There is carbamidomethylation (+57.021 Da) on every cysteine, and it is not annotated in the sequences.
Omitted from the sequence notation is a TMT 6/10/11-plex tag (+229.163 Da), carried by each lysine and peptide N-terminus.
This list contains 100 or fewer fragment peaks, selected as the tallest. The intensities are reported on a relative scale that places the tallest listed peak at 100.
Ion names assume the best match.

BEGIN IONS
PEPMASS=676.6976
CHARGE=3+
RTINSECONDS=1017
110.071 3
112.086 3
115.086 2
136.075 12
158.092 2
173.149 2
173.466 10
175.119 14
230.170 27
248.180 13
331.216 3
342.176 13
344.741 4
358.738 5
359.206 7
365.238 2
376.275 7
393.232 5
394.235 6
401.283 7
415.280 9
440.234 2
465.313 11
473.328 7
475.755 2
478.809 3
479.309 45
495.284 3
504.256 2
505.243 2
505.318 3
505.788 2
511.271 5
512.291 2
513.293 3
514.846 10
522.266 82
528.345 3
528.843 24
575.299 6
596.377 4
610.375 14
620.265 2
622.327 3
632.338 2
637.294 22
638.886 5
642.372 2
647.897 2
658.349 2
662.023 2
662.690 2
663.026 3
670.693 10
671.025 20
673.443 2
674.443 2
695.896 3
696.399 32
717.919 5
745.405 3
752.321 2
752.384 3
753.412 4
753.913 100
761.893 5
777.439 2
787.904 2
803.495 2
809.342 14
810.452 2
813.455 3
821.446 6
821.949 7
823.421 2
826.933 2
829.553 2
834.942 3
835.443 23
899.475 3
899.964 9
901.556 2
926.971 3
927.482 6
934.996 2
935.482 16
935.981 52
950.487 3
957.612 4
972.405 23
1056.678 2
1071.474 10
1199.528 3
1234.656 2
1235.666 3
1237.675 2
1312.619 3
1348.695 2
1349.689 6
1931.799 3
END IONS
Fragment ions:
b9²⁺ 753.913
y4 522.266
b4²⁺ 479.309
b8²⁺ 696.399
whole tag 230.170
b5²⁺ 528.843
y8 972.405
b10²⁺ 835.443
y5 637.294
precursor-NH3³⁺ 671.025
b6²⁺ 610.375
y7 809.342
y1 175.119
y3-NH3 342.176
Y immonium 136.075
y9 1071.474
precursor-H2O³⁺ 670.693
b3²⁺ 415.280
y3 359.206
b12²⁺ 927.482
b2²⁺ 358.738
b7²⁺ 638.886
b4 957.612
y11 1312.619
y10 1199.528
b9-NH3²⁺ 745.405
R-NH3 immonium 112.086
a1 331.216
b5 1056.678
b3 829.553
y1-NH3 158.092
b10-NH3²⁺ 826.933
y6 752.321
y4-NH3 505.243
y4-H2O 504.256
y5-NH3 620.265
Sequences that fit:
* EKLQVYGDDYPSR, near certain
Modified residues: only the fixed ones
Formula: C85[13C]8H144N20[15N]2O28
Precursor error: -1.0 ppm
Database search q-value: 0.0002
Taxon: Chaetomium thermophilum

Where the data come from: Sample: Thermochaetoides thermophila. The sample: strain: CGMCC 3.17990; material: mycelium; medium: CCM medium; time: 3 days growth; temperature: 30, 50 and 55 °C mixed in one TMT set; fraction: 15. Digestion of the proteins employed trypsin. Fragmentation was carried out by HCD, with Q Exactive Plus as the instrument.